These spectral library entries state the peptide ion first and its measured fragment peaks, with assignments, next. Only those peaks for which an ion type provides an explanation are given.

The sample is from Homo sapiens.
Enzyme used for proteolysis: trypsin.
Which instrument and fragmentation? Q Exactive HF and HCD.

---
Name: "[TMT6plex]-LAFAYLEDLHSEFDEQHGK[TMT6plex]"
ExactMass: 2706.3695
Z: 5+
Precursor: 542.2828
peak_list:
  - {Mz: 110.072, I: 70, ion: "imm(H)"}
  - {Mz: 120.081, I: 40, ion: "imm(F)"}
  - {Mz: 136.076, I: 100, ion: "imm(Y)"}
  - {Mz: 189.087, I: 2, ion: "int. SE-CO"}
  - {Mz: 195.088, I: 2, ion: "int. HG"}
  - {Mz: 199.071, I: 2, ion: "int. SE-H2O"}
  - {Mz: 207.113, I: 6, ion: "int. AY-CO"}
  - {Mz: 215.139, I: 6, ion: "int. LE-CO"}
  - {Mz: 217.082, I: 7, ion: "int. SE"}
  - {Mz: 223.155, I: 2, ion: "int. LH-CO"}
  - {Mz: 225.098, I: 6, ion: "int. HS"}
  - {Mz: 227.066, I: 3, ion: "int. ED-H2O"}
  - {Mz: 230.170, I: 28, ion: "intact tag"}
  - {Mz: 235.108, I: 3, ion: "int. AY"}
  - {Mz: 243.134, I: 5, ion: "int. LE"}
  - {Mz: 245.077, I: 6, ion: "int. ED"}
  - {Mz: 249.160, I: 13, ion: "int. YL-CO"}
  - {Mz: 251.150, I: 7, ion: "int. LH"}
  - {Mz: 263.103, I: 3, ion: "int. FD"}
  - {Mz: 277.155, I: 3, ion: "int. YL"}
  - {Mz: 285.682, I: 19, ion: "y3²⁺"}
  - {Mz: 315.259, I: 12, ion: "a1"}
  - {Mz: 341.198, I: 6, ion: "y4-NH3²⁺"}
  - {Mz: 343.254, I: 32, ion: "b1"}
  - {Mz: 354.141, I: 2, ion: "int. HSE"}
  - {Mz: 358.161, I: 10, ion: "int. LED"}
  - {Mz: 366.177, I: 3, ion: "int. DLH"}
  - {Mz: 376.276, I: 12, ion: "y1"}
  - {Mz: 386.297, I: 8, ion: "a2"}
  - {Mz: 392.145, I: 2, ion: "int. EFD"}
  - {Mz: 405.227, I: 4, ion: "y5-H2O²⁺"}
  - {Mz: 414.233, I: 2, ion: "y5²⁺"}
  - {Mz: 414.291, I: 66, ion: "b2"}
  - {Mz: 433.297, I: 68, ion: "y2"}
  - {Mz: 467.225, I: 3, ion: "int. LHSE"}
  - {Mz: 471.746, I: 2, ion: "y6²⁺"}
  - {Mz: 481.567, I: 3, ion: "y10³⁺"}
  - {Mz: 495.220, I: 3, ion: "int. EDLH"}
  - {Mz: 533.365, I: 15, ion: "a3"}
  - {Mz: 545.281, I: 4, ion: "y7²⁺"}
  - {Mz: 561.360, I: 59, ion: "b3"}
  - {Mz: 570.357, I: 25, ion: "y3"}
  - {Mz: 604.402, I: 6, ion: "a4"}
  - {Mz: 632.397, I: 42, ion: "b4"}
  - {Mz: 644.808, I: 2, ion: "y9-NH3²⁺"}
  - {Mz: 653.317, I: 11, ion: "y9²⁺"}
  - {Mz: 681.387, I: 5, ion: "y4-NH3"}
  - {Mz: 698.415, I: 3, ion: "y4"}
  - {Mz: 712.841, I: 2, ion: "y10-H2O²⁺"}
  - {Mz: 713.342, I: 2, ion: "y10-H2O²⁺ isotope"}
  - {Mz: 721.847, I: 4, ion: "y10²⁺"}
  - {Mz: 767.466, I: 3, ion: "a5"}
  - {Mz: 795.461, I: 8, ion: "b5"}
  - {Mz: 827.457, I: 3, ion: "y5"}
  - {Mz: 942.484, I: 3, ion: "y6"}
  - {Mz: 1089.552, I: 3, ion: "y7"}
  - {Mz: 1305.630, I: 2, ion: "y9"}
Assignment confidence: confident, 99%

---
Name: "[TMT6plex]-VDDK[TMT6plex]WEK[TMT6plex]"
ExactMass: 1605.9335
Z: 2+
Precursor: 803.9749
peak_list:
  - {Mz: 230.170, I: 100, ion: "intact tag"}
  - {Mz: 301.244, I: 9, ion: "a1"}
  - {Mz: 329.239, I: 10, ion: "b1"}
  - {Mz: 376.276, I: 32, ion: "y1"}
  - {Mz: 444.266, I: 16, ion: "b2"}
  - {Mz: 487.308, I: 5, ion: "y2-H2O"}
  - {Mz: 505.318, I: 9, ion: "y2"}
  - {Mz: 524.832, I: 19, ion: "y4²⁺"}
  - {Mz: 559.293, I: 27, ion: "b3"}
  - {Mz: 582.345, I: 12, ion: "y5²⁺"}
  - {Mz: 673.387, I: 3, ion: "y3-H2O"}
  - {Mz: 691.398, I: 11, ion: "y3"}
  - {Mz: 788.412, I: 2, ion: "int. DK[TMT6plex]WE"}
  - {Mz: 888.556, I: 4, ion: "a4"}
  - {Mz: 916.549, I: 6, ion: "b4"}
  - {Mz: 1048.656, I: 14, ion: "y4"}
  - {Mz: 1074.635, I: 4, ion: "a5"}
  - {Mz: 1102.629, I: 4, ion: "b5"}
  - {Mz: 1163.683, I: 6, ion: "y5"}
  - {Mz: 1231.673, I: 6, ion: "b6"}
  - {Mz: 1278.713, I: 6, ion: "y6"}
Assignment confidence: confident, 99%

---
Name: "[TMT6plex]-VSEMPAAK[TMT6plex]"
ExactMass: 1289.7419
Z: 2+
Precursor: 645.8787
peak_list:
  - {Mz: 141.102, I: 1, ion: "int. PA-CO"}
  - {Mz: 169.097, I: 3, ion: "int. PA"}
  - {Mz: 217.082, I: 2, ion: "int. SE"}
  - {Mz: 230.170, I: 100, ion: "intact tag"}
  - {Mz: 240.134, I: 3, ion: "int. PAA"}
  - {Mz: 301.244, I: 22, ion: "a1"}
  - {Mz: 329.238, I: 20, ion: "b1"}
  - {Mz: 359.249, I: 1, ion: "y1-NH3"}
  - {Mz: 376.276, I: 19, ion: "y1"}
  - {Mz: 388.276, I: 2, ion: "a2"}
  - {Mz: 398.260, I: 1, ion: "b2-H2O"}
  - {Mz: 416.271, I: 13, ion: "b2"}
  - {Mz: 447.313, I: 13, ion: "y2"}
  - {Mz: 517.319, I: 16, ion: "a3"}
  - {Mz: 518.351, I: 5, ion: "y3"}
  - {Mz: 527.303, I: 1, ion: "b3-H2O"}
  - {Mz: 545.313, I: 45, ion: "b3"}
  - {Mz: 615.403, I: 46, ion: "y4"}
  - {Mz: 648.359, I: 8, ion: "a4"}
  - {Mz: 676.353, I: 21, ion: "b4"}
  - {Mz: 746.443, I: 11, ion: "y5"}
  - {Mz: 773.408, I: 3, ion: "b5"}
  - {Mz: 816.452, I: 3, ion: "a6"}
  - {Mz: 844.444, I: 7, ion: "b6"}
  - {Mz: 857.477, I: 1, ion: "y6-H2O"}
  - {Mz: 875.488, I: 3, ion: "y6"}
  - {Mz: 887.486, I: 1, ion: "a7"}
  - {Mz: 915.480, I: 3, ion: "b7"}
  - {Mz: 962.518, I: 12, ion: "y7"}
Assignment confidence: confident, 99%

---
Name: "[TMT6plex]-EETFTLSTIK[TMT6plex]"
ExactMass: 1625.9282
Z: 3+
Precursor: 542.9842
peak_list:
  - {Mz: 120.081, I: 66, ion: "imm(F)"}
  - {Mz: 161.092, I: 3, ion: "int. ST-CO"}
  - {Mz: 171.076, I: 4, ion: "int. ST-H2O"}
  - {Mz: 173.128, I: 1, ion: "int. LS-CO"}
  - {Mz: 183.113, I: 2, ion: "int. LS-H2O"}
  - {Mz: 187.144, I: 20, ion: "int. TL-CO"}
  - {Mz: 189.087, I: 2, ion: "int. ST"}
  - {Mz: 197.128, I: 2, ion: "int. TL-H2O"}
  - {Mz: 201.123, I: 3, ion: "int. LS"}
  - {Mz: 215.139, I: 2, ion: "int. TL"}
  - {Mz: 221.128, I: 2, ion: "int. TF-CO"}
  - {Mz: 230.170, I: 36, ion: "intact tag"}
  - {Mz: 231.113, I: 6, ion: "int. TF-H2O"}
  - {Mz: 249.123, I: 3, ion: "int. TF"}
  - {Mz: 331.218, I: 7, ion: "a1"}
  - {Mz: 359.213, I: 18, ion: "b1"}
  - {Mz: 359.249, I: 3, ion: "y1-NH3"}
  - {Mz: 376.276, I: 100, ion: "y1"}
  - {Mz: 460.260, I: 11, ion: "a2"}
  - {Mz: 488.255, I: 43, ion: "b2"}
  - {Mz: 489.360, I: 42, ion: "y2"}
  - {Mz: 561.308, I: 13, ion: "a3"}
  - {Mz: 571.293, I: 17, ion: "b3-H2O"}
  - {Mz: 572.396, I: 3, ion: "y3-H2O"}
  - {Mz: 589.303, I: 73, ion: "b3"}
  - {Mz: 590.407, I: 23, ion: "y3"}
  - {Mz: 659.428, I: 2, ion: "y4-H2O"}
  - {Mz: 677.439, I: 27, ion: "y4"}
  - {Mz: 708.376, I: 20, ion: "a4"}
  - {Mz: 718.360, I: 8, ion: "b4-H2O"}
  - {Mz: 736.371, I: 45, ion: "b4"}
  - {Mz: 790.523, I: 4, ion: "y5"}
  - {Mz: 809.424, I: 11, ion: "a5"}
  - {Mz: 819.408, I: 46, ion: "b5-H2O"}
  - {Mz: 837.418, I: 30, ion: "b5"}
  - {Mz: 922.511, I: 2, ion: "a6"}
  - {Mz: 932.492, I: 2, ion: "b6-H2O"}
  - {Mz: 950.501, I: 2, ion: "b6"}
  - {Mz: 1019.524, I: 4, ion: "b7-H2O"}
Assignment confidence: confident, 99%

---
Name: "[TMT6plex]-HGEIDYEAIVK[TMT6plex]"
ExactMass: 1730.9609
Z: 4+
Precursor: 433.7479
peak_list:
  - {Mz: 136.076, I: 96, ion: "imm(Y)"}
  - {Mz: 157.134, I: 4, ion: "int. AI-CO"}
  - {Mz: 184.118, I: 3, ion: "b1²⁺"}
  - {Mz: 185.128, I: 1, ion: "int. AI"}
  - {Mz: 187.071, I: 2, ion: "int. GE"}
  - {Mz: 201.087, I: 1, ion: "int. EA"}
  - {Mz: 212.629, I: 2, ion: "b2²⁺"}
  - {Mz: 229.118, I: 4, ion: "int. ID"}
  - {Mz: 230.170, I: 31, ion: "intact tag"}
  - {Mz: 238.175, I: 2, ion: "y2²⁺"}
  - {Mz: 251.103, I: 15, ion: "int. DY-CO"}
  - {Mz: 265.118, I: 2, ion: "int. YE-CO"}
  - {Mz: 277.150, I: 21, ion: "b3²⁺"}
  - {Mz: 279.098, I: 4, ion: "int. DY"}
  - {Mz: 293.113, I: 7, ion: "int. YE"}
  - {Mz: 333.692, I: 7, ion: "b4²⁺"}
  - {Mz: 339.234, I: 3, ion: "a1"}
  - {Mz: 359.248, I: 3, ion: "y1-NH3"}
  - {Mz: 364.150, I: 2, ion: "int. YEA"}
  - {Mz: 367.229, I: 16, ion: "b1"}
  - {Mz: 376.275, I: 83, ion: "y1"}
  - {Mz: 382.200, I: 4, ion: "b5-H2O²⁺"}
  - {Mz: 391.206, I: 76, ion: "b5²⁺"}
  - {Mz: 408.140, I: 1, ion: "int. DYE"}
  - {Mz: 424.250, I: 7, ion: "b2"}
  - {Mz: 472.737, I: 4, ion: "b6²⁺"}
  - {Mz: 475.344, I: 85, ion: "y2"}
  - {Mz: 525.298, I: 8, ion: "a3"}
  - {Mz: 537.258, I: 3, ion: "b7²⁺"}
  - {Mz: 553.293, I: 53, ion: "b3"}
  - {Mz: 588.428, I: 6, ion: "y3"}
  - {Mz: 638.382, I: 5, ion: "a4"}
  - {Mz: 659.465, I: 2, ion: "y4"}
  - {Mz: 666.377, I: 13, ion: "b4"}
  - {Mz: 763.393, I: 2, ion: "b5-H2O"}
  - {Mz: 781.404, I: 100, ion: "b5"}
  - {Mz: 916.472, I: 6, ion: "a6"}
  - {Mz: 944.468, I: 13, ion: "b6"}
  - {Mz: 1045.515, I: 2, ion: "a7"}
  - {Mz: 1073.512, I: 6, ion: "b7"}
Assignment confidence: confident, 99%